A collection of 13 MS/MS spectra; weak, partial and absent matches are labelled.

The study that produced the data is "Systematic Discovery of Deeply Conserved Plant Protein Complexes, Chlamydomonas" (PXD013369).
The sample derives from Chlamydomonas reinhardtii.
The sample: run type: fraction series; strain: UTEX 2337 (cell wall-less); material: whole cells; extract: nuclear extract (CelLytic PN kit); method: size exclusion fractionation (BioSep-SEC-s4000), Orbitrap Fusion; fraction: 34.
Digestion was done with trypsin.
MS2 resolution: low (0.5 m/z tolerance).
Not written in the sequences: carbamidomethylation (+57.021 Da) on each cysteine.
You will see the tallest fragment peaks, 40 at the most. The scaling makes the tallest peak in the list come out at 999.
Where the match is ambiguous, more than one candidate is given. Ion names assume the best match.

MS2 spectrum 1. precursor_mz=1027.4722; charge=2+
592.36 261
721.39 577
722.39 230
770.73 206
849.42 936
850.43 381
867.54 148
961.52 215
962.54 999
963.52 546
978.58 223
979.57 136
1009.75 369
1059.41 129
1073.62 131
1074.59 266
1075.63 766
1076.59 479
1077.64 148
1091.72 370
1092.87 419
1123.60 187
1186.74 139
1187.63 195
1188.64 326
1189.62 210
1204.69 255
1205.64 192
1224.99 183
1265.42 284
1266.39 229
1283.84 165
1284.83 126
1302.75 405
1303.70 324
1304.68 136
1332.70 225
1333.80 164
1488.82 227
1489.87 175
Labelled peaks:
y7 962.54
y6 849.42
y8 1075.63
y5 721.39
y7 isotope 963.52
y8 isotope 1076.59
y10 1302.75
y6 isotope 850.43
b9 1091.72
y9 1188.64
y10 isotope 1303.70
b9-17 1074.59
y4 592.36
b10 1204.69
y5 isotope 722.39
y11 1488.82
b11 1332.70
b8 978.58
b8-17 961.52
y9 isotope 1189.62
b10-17 1187.63
b10 isotope 1205.64
y11 isotope 1489.87
b11 isotope 1333.80
b10-18 1186.74
b8 isotope 979.57
b9-18 1073.62
Peptide call: GYDQTWNLLLQECQER via the M+1 peak
How sure: high, 99%
Alternative assignments: nothing close

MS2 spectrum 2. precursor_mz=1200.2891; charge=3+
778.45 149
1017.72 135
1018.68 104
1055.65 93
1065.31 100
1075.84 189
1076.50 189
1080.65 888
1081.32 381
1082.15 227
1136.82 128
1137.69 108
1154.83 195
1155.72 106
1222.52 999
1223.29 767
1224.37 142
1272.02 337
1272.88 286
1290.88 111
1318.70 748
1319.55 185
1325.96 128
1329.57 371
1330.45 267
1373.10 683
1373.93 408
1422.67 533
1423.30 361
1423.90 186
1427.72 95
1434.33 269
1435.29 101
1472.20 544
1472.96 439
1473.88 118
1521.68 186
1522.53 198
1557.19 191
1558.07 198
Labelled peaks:
y23^2 1222.52
y26^2 1373.10
y28^2 1472.20
y27^2 1422.67
y25^2 1329.57
y24^2 1272.02
b12 1154.83
y30^2 1557.19
y29^2 1521.68
y9 1017.72
b12 isotope 1155.72
y9 isotope 1018.68
b11 1055.65
Peptide call: INGTVAVVVSDVPGCGGVTYAQ[+0.9840]QHGIPTLTYPVVK via the M+1 peak
How sure: low, 45%
Alternative assignments: INGTVAVVVSDVPGCGGVTYAQQ[+0.9840]HGIPTLTYPVVK via the M+1 peak, low, 45%

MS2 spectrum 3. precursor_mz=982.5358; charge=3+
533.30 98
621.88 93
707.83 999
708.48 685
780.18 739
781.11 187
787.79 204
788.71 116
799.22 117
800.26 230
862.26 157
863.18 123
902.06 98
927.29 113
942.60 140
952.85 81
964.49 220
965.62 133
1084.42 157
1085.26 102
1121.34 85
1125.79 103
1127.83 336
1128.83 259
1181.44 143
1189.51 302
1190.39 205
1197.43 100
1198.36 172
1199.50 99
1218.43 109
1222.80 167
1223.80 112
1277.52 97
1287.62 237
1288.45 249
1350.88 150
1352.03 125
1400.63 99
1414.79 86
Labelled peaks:
b13-18^2 707.83
y21^2 1189.51
y23^2 1287.62
b11 1222.80
y19^2 1084.42
y15^2 or b16^2 862.26
b17^2 927.29
b11 isotope 1223.80
Peptide call: KDKPVPLPLPHPLYGAEGQQICLFVK via the M+1 peak
How sure: very low, 30%
Alternative assignments: KDKPVPLPLPHPLYGAEGQQ[+0.9840]ICLFVK, very low, 10%; KDKPVPLPLPHPLYGAEGQ[+0.9840]QICLFVK, very low, 10%; another sequence or form, low, 50%
The 1 Da shift has two readings: isotope or deamidation.

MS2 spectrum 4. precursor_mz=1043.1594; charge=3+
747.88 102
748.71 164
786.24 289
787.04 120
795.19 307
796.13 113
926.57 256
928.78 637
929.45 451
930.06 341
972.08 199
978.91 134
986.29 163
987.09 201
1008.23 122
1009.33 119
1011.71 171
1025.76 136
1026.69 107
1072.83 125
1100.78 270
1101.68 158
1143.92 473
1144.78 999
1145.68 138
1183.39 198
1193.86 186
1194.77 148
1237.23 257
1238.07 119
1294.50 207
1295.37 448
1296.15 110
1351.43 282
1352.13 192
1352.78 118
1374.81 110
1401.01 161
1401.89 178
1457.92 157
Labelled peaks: nothing assigned
Peptide call: no peptide assigned

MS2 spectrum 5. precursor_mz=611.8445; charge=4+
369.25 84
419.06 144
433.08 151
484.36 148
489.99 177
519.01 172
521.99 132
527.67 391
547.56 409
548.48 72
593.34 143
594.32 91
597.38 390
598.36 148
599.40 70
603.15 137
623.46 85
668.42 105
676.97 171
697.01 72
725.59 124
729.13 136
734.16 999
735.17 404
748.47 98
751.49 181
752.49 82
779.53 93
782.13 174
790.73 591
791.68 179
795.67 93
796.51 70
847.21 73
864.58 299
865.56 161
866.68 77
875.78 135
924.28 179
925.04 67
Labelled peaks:
y13^2 734.16
y14^2 790.73
y10^2 547.56
y14^3 527.67
b5 597.38
b8 864.58
b7 751.49
y17^2 924.28
y9^2 519.01
y12^2 676.97
b8 isotope 865.56
b4 484.36
b5 isotope 598.36
y16^2 875.78
b7 isotope 752.49
y15^2 847.21
Peptide call: IQELLPGILNQMGPDSLVHLKK via the M+1 peak
How sure: fairly high, 90%
Alternative assignments: IQELLPGILN[+0.9840]QMGPDSLVHLKK, very low, 5%
The 1 Da shift has two readings: isotope or deamidation.

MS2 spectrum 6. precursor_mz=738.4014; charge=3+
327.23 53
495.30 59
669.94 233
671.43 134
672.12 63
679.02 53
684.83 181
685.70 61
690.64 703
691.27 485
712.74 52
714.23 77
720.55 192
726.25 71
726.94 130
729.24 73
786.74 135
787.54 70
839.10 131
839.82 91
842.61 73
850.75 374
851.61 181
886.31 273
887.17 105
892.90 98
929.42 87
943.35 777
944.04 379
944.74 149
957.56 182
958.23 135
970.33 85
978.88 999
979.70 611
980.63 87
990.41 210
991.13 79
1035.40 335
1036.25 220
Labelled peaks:
y17^2 978.88
y16^2 943.35
y18^3 690.64
y14^2 850.75
y18^2 1035.40
y15^2 886.31
y13^2 786.74
y12-18^2 726.94
y19^3 714.23
b6-17 495.30
b4 327.23
Peptide call: AAIANAQTLEEIQRLEEALK via the M+2 peak
How sure: fairly high, 85%
Alternative assignments: another sequence or form, very low, 15%

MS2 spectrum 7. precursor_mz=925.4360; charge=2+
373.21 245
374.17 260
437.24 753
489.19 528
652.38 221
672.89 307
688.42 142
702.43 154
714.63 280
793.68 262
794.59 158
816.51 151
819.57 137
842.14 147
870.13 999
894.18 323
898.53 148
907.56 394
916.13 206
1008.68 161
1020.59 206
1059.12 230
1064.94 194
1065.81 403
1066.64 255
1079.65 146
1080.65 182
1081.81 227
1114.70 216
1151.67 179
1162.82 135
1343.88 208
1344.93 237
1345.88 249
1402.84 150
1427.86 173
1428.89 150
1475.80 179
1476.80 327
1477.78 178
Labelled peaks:
b13 1476.80
y3 373.21
precursor-18^2 916.13
b13 isotope 1477.78
y12 1402.84
y8-18 898.53
y9 1079.65
y6 688.42
Peptide call: FADIN[+0.9840]HAYEVLSDPEK via the M+1 peak
How sure: very low, 20%
Alternative assignments: FADINHAYEVLSDPEK via the M+2 peak, very low, 5%; another sequence or form, medium, 75%
The 1 Da shift has two readings: isotope or deamidation.

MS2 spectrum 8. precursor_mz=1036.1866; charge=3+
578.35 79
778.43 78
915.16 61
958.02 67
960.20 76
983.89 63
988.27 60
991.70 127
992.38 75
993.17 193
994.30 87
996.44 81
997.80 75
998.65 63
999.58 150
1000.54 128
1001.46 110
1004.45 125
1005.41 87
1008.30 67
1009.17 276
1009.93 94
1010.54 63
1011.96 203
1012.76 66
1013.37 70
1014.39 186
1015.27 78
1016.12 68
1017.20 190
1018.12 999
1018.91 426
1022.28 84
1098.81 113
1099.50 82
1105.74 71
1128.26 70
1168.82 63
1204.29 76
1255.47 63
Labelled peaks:
b19-18^2 991.70
y8 1004.45
y8 isotope 1005.41
y4 578.35
y6 778.43
y9 1105.74
Peptide call: EVPEDYVNGYAYAIATGSVTILSLFQQR via the M+2 peak
How sure: low, 60%
Alternative assignments: another sequence or form, low, 40%

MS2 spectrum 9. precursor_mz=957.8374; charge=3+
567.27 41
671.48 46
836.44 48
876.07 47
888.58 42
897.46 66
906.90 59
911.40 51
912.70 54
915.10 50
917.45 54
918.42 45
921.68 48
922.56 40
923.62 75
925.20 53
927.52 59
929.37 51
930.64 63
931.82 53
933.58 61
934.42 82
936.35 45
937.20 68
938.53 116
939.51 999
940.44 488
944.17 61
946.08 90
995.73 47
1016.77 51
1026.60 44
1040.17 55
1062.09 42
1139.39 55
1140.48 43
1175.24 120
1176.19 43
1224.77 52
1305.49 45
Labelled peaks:
b21^2 1175.24
y8 836.44
b5 567.27
Peptide call: DPLQLPWKEMNIDLVIEGTGVFIDK via the M+1 peak
How sure: low, 45%
Alternative assignments: another sequence or form, low, 55%

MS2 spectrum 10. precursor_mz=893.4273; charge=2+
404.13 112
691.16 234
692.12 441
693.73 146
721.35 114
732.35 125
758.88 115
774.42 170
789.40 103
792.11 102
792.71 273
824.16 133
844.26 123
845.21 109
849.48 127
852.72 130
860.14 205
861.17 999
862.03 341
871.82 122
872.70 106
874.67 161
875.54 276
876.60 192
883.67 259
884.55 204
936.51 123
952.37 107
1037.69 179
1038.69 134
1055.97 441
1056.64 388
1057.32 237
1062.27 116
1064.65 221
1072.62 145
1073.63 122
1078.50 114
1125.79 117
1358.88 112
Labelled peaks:
y9 1037.69
y9 isotope 1038.69
b7 849.48
y6 732.35
y8 936.51
y3 404.13
Peptide call: KCFQALTGM[+15.9949]AWATQR via the M+1 peak
How sure: very low, 30%
Alternative assignments: another sequence or form, medium, 70%

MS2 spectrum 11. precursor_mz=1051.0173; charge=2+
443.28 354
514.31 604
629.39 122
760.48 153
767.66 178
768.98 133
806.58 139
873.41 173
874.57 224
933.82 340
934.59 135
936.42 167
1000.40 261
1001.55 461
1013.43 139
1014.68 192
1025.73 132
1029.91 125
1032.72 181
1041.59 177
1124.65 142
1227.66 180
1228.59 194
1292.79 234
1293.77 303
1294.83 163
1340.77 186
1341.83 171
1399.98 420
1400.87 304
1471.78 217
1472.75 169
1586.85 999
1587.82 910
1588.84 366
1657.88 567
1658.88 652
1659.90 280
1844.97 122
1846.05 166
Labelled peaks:
b14 1586.85
b14 isotope 1587.82
b15 isotope 1658.88
y6 514.31
b15 1657.88
y5 443.28
y17^2 874.57
b13 1471.78
b12 1340.77
b11 1227.66
y9 873.41
b12 isotope 1341.83
b13 isotope 1472.75
y18 isotope 1846.05
y8 760.48
y18 1844.97
y7 629.39
Peptide call: VRPVEGGSCVWLMDAPAAGK via the M+1 peak
How sure: fairly high, 90%
Alternative assignments: nothing close

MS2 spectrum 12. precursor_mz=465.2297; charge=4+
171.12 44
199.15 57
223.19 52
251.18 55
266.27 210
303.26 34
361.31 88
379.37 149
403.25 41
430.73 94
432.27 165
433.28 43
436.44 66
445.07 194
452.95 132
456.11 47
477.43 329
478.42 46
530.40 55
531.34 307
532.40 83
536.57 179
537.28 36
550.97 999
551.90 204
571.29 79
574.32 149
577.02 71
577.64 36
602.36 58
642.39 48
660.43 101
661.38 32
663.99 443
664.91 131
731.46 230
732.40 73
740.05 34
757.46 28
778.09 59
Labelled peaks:
b9^2 550.97
b11^2 663.99
b8^2 477.43
y4 531.34
y4^2 266.27
y13^3 536.57
y3 432.27
b3 or y6^2 379.37
y14^3 574.32
y7^2 452.95
y5 660.43
b3-18 361.31
y4 isotope 532.40
b13^2 778.09
b2 251.18
a2 223.19
y5-18 642.39
y3 isotope 433.28
y2 303.26
y12^2 740.05
y5 isotope 661.38
y6 757.46
Peptide call: HIQGDRMDFPEVERK via the M+1 peak
How sure: high, 98%
Alternative assignments: nothing close

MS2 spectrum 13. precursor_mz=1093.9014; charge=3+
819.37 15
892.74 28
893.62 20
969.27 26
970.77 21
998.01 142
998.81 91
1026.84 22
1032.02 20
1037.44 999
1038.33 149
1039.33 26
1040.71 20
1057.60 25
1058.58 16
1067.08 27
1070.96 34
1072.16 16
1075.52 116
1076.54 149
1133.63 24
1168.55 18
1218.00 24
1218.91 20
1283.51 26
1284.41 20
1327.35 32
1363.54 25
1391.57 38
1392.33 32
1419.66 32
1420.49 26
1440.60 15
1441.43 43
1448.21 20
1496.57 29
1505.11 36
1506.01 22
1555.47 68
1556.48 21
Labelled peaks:
y27^3 1037.44
y18^2 1076.54
y27^2 1555.47
y25^2 1441.43
b27^2 1505.11
y9 1133.63
y16^2 970.77
Peptide call: AVPMVESMVALVLADQLLQ[+0.9840]HFAQCELLPR
How sure: low, 40%
Alternative assignments: AVPMVESMVALVLADQ[+0.9840]LLQHFAQCELLPR, very low, 35%; AVPMVESMVALVLADQLLQHFAQ[+0.9840]CELLPR, very low, 5%; another sequence or form, very low, 20%
The doubt is over which residue is modified.